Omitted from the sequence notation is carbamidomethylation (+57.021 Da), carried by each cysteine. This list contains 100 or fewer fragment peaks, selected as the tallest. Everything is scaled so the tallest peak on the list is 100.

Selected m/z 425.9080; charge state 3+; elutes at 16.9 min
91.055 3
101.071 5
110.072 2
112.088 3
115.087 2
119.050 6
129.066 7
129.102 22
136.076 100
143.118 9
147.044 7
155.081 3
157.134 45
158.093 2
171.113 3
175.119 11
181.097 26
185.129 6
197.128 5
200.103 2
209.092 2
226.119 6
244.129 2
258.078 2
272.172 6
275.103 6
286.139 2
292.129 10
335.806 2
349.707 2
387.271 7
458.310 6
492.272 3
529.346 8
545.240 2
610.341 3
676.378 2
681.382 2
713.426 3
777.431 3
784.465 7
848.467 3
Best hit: AIDKATM[Oxidation]AAVIR - 99%
Mods: oxidation on M7; Molecular formula: C54H98N16O17S; Precursor mass error: +0.4 ppm; Share of listed intensity explained: 28%; Bond coverage: 8 of 11; Measured neutral mass: 1274.702 Da; Residues the ladder does not order: A1-I2, D3-K4, V10-I11
Interpreted peaks:
112.09  immonium R-17
157.13  a2
158.09  y1-17
175.12  y1
185.13  b2
387.27  y3
458.31  y4
529.35  y5
676.38  y6
777.43  y7
784.47  y8-64
848.47  y8

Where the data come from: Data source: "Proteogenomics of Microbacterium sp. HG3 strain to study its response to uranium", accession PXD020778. Material from Microbacterium sp. was analysed. Sample conditions: strain: HG3. Proteins were subjected to digestion with trypsin. Note that the instrument was Q Exactive HF.